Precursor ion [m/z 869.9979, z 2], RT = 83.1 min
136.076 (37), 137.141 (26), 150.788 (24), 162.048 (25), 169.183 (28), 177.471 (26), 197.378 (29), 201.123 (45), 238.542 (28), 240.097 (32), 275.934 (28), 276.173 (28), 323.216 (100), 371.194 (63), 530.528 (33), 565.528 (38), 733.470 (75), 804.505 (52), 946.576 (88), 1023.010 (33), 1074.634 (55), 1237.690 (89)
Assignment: ISSTLYQAAAPVLTPAK[Label:13C(6)15N(2)]
ID confidence: probable, 90%
Theoretical neutral mass: 1737.9756 Da | Mass error: +3.2 ppm | Bonds covered: 7 of 16 | Protein match: Dolichyl-diphosphooligosaccharide--protein glycosyltransferase subunit KCP2 (KRTCAP2, Q8N6L1) | Position in protein: 111-127
Annotation:
136.076 37 imm(Y)
137.141 26 unknown
150.788 24 unknown
162.048 25 unknown
169.183 28 unknown
177.471 26 unknown
197.378 29 unknown
201.123 45 b2
238.542 28 unknown
240.097 32 unknown
275.934 28 unknown
276.173 28 unknown
323.216 100 y3
371.194 63 b4-18
530.528 33 unknown
565.528 38 unknown
733.470 75 y7
804.505 52 y8
946.576 88 y10
1023.010 33 unknown
1074.634 55 y11
1237.690 89 y12

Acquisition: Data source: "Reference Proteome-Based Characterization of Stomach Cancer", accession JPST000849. The origin of the sample is Homo sapiens. Recorded for this sample: strain: SNU-1; material: cells; health: stomach cancer; fraction: fraction 7. Proteins were cut into peptides with trypsin. The measurements used Q Exactive as the mass spectrometer and HCD for fragmentation.